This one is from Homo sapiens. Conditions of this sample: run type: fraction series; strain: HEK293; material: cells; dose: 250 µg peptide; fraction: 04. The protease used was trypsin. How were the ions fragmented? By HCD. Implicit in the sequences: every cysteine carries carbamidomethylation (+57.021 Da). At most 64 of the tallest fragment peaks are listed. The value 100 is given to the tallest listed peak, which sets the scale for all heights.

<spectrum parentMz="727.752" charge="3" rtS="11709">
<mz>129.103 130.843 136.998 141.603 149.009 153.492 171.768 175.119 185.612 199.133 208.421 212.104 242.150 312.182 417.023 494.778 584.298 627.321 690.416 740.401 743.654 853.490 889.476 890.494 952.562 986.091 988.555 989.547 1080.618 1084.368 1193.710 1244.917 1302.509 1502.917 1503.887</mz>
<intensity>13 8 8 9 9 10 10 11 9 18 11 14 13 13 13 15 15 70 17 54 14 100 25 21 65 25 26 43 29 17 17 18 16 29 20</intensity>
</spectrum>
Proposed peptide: NPPEQLPIVLQVLLSQ[+0.9840]VHR
Confidence in the match: 99%
Monoisotopic mass: 2180.2317 Da | Explained intensity: 58% | Cleavages seen: 11 of 18 | Stretches of unproven order: N1-P2, P3-L6, P7-I8, S15-V17
Annotation: 175.119 -> y1, 212.104 -> b2, 242.150 -> int. QL, 312.182 -> y2, 627.321 -> y5, 740.401 -> y6, 853.490 -> y7, 889.476 -> b8, 952.562 -> y8, 988.555 -> b9, 1080.618 -> y9, 1193.710 -> y10, 1502.917 -> y13